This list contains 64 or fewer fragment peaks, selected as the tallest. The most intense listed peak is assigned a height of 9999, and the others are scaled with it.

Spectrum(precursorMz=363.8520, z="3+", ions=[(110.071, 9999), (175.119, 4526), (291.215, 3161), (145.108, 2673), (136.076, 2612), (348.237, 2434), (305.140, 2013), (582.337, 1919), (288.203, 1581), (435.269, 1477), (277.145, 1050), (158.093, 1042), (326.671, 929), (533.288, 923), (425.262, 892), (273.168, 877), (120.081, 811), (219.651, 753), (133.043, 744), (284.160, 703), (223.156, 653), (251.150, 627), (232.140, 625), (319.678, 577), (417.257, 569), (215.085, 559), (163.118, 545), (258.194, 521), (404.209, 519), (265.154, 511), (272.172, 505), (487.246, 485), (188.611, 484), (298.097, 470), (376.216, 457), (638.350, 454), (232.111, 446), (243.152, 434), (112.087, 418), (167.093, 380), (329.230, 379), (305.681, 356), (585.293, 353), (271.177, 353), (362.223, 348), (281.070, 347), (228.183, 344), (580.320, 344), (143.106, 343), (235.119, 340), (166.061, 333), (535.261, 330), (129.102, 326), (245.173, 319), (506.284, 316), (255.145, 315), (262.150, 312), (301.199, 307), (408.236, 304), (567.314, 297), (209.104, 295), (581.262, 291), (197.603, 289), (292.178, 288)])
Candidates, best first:
1. (itraq4)-C(cam)VTC(cam)HLR (0.99)
Precursor error: +0.1 ppm
Order not fixed by the main ion series: none
Peak annotations:
110.071 H immonium
175.119 y1
145.108 whole tag
305.140 b1
288.203 y2
277.145 a1
158.093 y1-NH3
425.262 y3
133.043 C(cam) immonium
404.209 b2
487.246 b3-H2O
376.216 a2
112.087 R-NH3 immonium
585.293 y4
271.177 y2-NH3
408.236 y3-NH3

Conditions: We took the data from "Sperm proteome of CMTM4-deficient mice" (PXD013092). The sample analysed here came from Mus musculus. Conditions of this sample: material: sperm; itraq mix: Cmtm4 knockout and wild type. The proteins underwent trypsin digestion. The instrument used was Q Exactive.